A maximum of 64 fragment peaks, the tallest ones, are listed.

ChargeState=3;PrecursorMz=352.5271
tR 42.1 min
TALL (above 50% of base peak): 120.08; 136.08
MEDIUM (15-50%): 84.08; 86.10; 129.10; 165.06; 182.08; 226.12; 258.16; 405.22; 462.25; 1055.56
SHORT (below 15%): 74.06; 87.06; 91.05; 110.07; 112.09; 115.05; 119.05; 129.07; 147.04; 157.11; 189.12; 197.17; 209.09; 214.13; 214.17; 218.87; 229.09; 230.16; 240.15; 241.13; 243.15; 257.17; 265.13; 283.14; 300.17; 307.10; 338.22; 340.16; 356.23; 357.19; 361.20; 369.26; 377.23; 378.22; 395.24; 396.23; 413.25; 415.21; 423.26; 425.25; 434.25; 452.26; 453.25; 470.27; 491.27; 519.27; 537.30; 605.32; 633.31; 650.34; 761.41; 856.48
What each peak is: 120.08 is imm F, 136.08 is imm Y, 258.16 is b2, 86.10 is imm L/I, 405.22 is b3, 182.08 is y1, 84.08 is imm K-NH3, 1055.56 is p, 462.25 is b4, 377.23 is a3, 519.27 is b5, 230.16 is a2, 112.09 is imm R-NH3, 87.06 is imm N, 761.41 is b7, 413.25 is internal-GNKL, 633.31 is b6, 243.15 is internal-NK, 240.15 is b2-H2O, 423.26 is y3, 356.23 is internal-NKL, 856.48 is b8-H2O, 115.05 is internal-GG, 434.25 is a4, 357.19 is internal-GGNK, 537.30 is y4, 241.13 is b2-NH3, 300.17 is internal-GNK, 74.06 is imm T, 229.09 is internal-GGN, 605.32 is a6, 491.27 is a5
Proposed peptide: RTFGGNKLY
Reliability: 99%
Mods: none; Chemical formula: C48H74N14O13; Explained intensity: 68%; Protein's organism: Homo sapiens; Observed mass: 1054.559 Da; Order taken from the database: R1-T2

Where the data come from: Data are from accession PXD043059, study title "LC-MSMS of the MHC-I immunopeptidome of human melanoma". The material is from Homo sapiens. Experimental condition: extract: MHC class I immunoprecipitated peptides. No enzymatic digestion preceded the measurement of these peptides. Acquired on orbitrap.